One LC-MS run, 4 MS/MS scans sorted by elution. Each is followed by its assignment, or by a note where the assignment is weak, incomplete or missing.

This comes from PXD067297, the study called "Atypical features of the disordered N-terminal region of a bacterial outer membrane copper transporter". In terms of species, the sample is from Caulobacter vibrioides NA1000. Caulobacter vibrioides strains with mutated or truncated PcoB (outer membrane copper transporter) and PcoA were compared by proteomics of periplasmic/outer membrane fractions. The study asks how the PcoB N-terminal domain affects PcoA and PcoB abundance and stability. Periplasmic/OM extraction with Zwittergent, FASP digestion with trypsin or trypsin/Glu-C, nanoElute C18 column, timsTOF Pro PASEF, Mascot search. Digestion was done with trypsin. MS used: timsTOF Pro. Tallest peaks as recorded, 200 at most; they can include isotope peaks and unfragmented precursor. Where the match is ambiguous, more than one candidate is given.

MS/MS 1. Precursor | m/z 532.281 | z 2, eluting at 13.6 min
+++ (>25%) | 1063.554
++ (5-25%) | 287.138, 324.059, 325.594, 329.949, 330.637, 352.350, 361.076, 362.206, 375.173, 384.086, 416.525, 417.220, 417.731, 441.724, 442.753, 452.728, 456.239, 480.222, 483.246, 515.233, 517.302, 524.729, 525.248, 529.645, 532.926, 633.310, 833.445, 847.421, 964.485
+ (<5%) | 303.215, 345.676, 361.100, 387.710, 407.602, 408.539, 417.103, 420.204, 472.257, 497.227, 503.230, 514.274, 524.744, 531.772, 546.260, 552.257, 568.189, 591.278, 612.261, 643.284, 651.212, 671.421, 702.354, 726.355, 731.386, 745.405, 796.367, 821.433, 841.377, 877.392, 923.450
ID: VMSLRDGSAK [90%]
Modified residues: none; Protein's organism: Caulobacter vibrioides; Precursor neutral mass: 1062.547 Da
Annotation: 362.206 -> y4 | 833.445 -> y8 | 417.220 -> y8^2 | 964.485 -> y9 | 702.354 -> b6 | 1063.554 -> precursor

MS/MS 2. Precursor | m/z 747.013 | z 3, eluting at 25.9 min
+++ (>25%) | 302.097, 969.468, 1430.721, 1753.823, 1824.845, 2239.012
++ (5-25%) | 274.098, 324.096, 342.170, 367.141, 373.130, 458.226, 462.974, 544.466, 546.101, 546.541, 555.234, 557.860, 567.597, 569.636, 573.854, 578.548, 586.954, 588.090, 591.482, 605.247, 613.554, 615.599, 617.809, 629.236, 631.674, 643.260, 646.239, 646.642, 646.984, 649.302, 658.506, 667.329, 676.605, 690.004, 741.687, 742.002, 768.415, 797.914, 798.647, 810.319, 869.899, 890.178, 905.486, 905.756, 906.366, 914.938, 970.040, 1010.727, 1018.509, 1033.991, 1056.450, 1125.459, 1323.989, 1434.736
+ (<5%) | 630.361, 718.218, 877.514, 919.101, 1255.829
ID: DGEIAC[+57.0215]YPVSENHHEGGVLR [99%]
Modified residues: carbamidomethylation on C6; Protein's organism: Caulobacter vibrioides; Precursor neutral mass: 2238.017 Da
Annotation: 630.361 -> y6 | 1018.509 -> y9 | 617.809 -> y11^2 | 667.329 -> y12^2 | 1430.721 -> y13 | 1753.823 -> y15 | 1824.845 -> y16 | 969.468 -> y17^2 | 1033.991 -> y18^2 | 302.097 -> b3 | 646.239 -> b6 | 906.366 -> b8 | 274.098 -> a3 | 2239.012 -> precursor

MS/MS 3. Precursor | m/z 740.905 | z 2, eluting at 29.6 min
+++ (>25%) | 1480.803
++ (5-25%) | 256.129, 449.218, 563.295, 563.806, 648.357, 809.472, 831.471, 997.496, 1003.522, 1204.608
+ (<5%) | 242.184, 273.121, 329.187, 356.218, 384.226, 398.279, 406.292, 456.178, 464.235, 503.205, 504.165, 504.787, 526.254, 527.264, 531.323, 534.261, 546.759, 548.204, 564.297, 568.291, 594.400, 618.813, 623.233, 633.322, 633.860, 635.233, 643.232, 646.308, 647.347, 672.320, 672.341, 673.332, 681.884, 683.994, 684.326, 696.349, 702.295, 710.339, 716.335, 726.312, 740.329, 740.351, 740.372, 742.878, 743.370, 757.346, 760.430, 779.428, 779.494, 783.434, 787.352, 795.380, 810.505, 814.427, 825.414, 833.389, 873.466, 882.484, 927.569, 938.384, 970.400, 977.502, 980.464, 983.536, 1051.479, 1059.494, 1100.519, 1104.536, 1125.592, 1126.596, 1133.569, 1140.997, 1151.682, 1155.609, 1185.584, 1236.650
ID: EILKPLDPEAEAR [90%]
Modified residues: none; Protein's organism: Caulobacter vibrioides; Precursor neutral mass: 1479.795 Da
Annotation: 672.341 -> y6 | 787.352 -> y7 | 997.496 -> y9 | 1125.592 -> y10 | 563.295 -> y10^2 | 356.218 -> b3 | 809.472 -> b7 | 980.464 -> y9-NH3 | 1480.803 -> precursor | 1126.596 -> y10+i
Another precursor seems to contribute: FQAEGDALLASNSR (2+, m/z 739.86): 534.261 -> y5 | 647.347 -> y6 | 760.430 -> y7 | 831.471 -> y8 | 1003.522 -> y10

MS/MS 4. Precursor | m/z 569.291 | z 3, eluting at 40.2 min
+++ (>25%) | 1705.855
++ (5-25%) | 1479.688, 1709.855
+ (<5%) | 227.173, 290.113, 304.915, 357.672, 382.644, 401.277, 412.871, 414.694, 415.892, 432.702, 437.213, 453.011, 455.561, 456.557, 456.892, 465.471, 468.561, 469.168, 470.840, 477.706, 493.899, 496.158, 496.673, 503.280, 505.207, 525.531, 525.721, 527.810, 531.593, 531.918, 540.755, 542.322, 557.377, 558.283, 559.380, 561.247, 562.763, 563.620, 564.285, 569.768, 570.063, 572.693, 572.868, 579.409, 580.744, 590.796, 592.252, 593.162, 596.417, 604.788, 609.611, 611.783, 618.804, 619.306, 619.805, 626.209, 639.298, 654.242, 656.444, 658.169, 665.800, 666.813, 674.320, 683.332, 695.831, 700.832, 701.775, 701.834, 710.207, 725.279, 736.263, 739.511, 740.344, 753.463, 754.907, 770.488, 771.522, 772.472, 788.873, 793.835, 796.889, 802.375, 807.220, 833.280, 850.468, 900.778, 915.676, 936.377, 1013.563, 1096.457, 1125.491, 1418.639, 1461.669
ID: ILNM[+15.9949]LTTETYTAYR [60%]; else another sequence or form [40%]
Precursor neutral mass: 1704.851 Da
Annotation: 683.332 -> y11^2 | 1479.688 -> y12 | 740.344 -> y12^2 | 493.899 -> y12^3 | 796.889 -> y13^2 | 531.593 -> y13^3 | 227.173 -> b2 | 674.320 -> y11-H2O^2 | 1461.669 -> y12-H2O | 563.620 -> precursor-NH3^3 | 1705.855 -> precursor